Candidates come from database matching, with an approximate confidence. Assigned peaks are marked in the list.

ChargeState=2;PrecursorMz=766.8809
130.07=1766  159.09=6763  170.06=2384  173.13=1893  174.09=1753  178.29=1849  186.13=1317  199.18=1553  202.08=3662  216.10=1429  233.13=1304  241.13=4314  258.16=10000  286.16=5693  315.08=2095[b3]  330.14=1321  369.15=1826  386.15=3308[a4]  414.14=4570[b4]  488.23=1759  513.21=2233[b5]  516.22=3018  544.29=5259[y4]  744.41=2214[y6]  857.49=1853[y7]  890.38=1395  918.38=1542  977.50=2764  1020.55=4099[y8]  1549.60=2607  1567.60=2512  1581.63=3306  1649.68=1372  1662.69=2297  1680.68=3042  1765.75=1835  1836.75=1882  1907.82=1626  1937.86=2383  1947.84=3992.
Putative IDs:
1. C[Carbamidomethyl]GN[Ammonia-loss]VVYISIPHYK: likely
Precursor neutral mass: 1531.747 Da

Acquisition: Origin (species): Mus musculus. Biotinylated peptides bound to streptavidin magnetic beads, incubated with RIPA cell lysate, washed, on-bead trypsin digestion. Conditions of this sample: strain: EGFP-SSC cell line; material: spermatogonial stem cell lysate; time: 48 h differentiation co-culture; extract: biotin-streptavidin peptide pull-down, on-bead digest. Digestion of the proteins employed trypsin. The experiment used Orbitrap Fusion Lumos as its mass spectrometer. Processing: isotope clusters collapsed and converted to charge 1; other peaks left as measured.